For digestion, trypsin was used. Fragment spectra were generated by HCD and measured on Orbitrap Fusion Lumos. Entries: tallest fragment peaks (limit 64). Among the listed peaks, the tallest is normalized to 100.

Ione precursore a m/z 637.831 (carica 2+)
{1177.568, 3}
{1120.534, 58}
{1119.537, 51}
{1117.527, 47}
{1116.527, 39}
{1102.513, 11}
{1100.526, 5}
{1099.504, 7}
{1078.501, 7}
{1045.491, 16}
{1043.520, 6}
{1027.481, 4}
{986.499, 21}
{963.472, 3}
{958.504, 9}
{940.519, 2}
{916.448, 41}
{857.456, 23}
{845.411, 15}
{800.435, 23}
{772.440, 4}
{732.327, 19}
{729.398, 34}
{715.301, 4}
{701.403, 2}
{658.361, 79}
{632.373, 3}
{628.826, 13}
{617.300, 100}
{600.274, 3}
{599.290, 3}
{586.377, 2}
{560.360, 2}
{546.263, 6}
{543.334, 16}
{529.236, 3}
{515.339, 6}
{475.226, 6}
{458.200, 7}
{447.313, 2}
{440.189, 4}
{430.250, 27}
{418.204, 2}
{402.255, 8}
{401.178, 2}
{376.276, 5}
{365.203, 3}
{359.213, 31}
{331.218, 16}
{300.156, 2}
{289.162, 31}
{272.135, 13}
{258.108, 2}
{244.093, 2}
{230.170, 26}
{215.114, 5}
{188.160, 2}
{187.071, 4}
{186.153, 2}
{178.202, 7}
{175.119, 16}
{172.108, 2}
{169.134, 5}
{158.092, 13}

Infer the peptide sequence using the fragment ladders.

The precursor ion at m/z 637.831 carries charge 2+, so its neutral mass is 1273.647 Da.

y series (read from the C-terminus; start 19.018, water plus a proton):
y1 175.119: +156.101 = R
y? 289.162: +114.043 = a gap consistent with N, or G + G
y? 418.204: +129.042 = E
y? 475.226: +57.022 = G
y? 546.263: +71.037 = A
y? 617.300: +71.037 = A
y? 732.327: +115.027 = D
y? 845.411: +113.084 = L/I
y? 916.448: +71.037 = A
Taking the last y ion from MH+ leaves 358.21 = E with the terminal +229.16

b-ion series, N-terminus onward, starting at 1.007 (a proton):
b1 359.213: +358.206 = E with the terminal +229.16
b2 430.250: +71.037 = A
b3 543.334: +113.084 = L/I
b4 658.361: +115.027 = D
b5 729.398: +71.037 = A
b6 800.435: +71.037 = A
b7 857.456: +57.021 = G
b8 986.499: +129.043 = E
b9 1043.520: +57.021 = G
What is left from the last b ion to MH+ less water: 213.12 = a gap that could be G + R, or N + V

Joining the ladders at b 1043.520 and y 175.119: 57.02 = G

The matched sequence, (tmt)-EAIDAAGEGGR, has a theoretical mass of 1273.647 Da. Note that the steps do not separate L from I.

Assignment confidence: very high, 99%
Fragment assignments: y1 = 175.119, y3 = 289.162, y4 = 418.204, y5 = 475.226, y6 = 546.263, y7 = 617.300, y8 = 732.327, y9 = 845.411, y10 = 916.448, b1 = 359.213, b2 = 430.250, b3 = 543.334, b4 = 658.361, b5 = 729.398, b6 = 800.435, b7 = 857.456, b8 = 986.499, b9 = 1043.520, y1-NH3 = 158.092, y2-NH3 = 215.114, y3-NH3 = 272.135, y4-NH3 = 401.178, y5-NH3 = 458.200, y6-NH3 = 529.236, y7-H2O = 599.290, y7-NH3 = 600.274, y8-NH3 = 715.301, a1 = 331.218, a2 = 402.255, a3 = 515.339, a5 = 701.403, a6 = 772.440, a8 = 958.504, precursor-H2O^2 = 628.826, int DA = 187.071, int GEG = 244.093, int DAA = 258.108, int AID = 300.156, cleaved tag = 230.170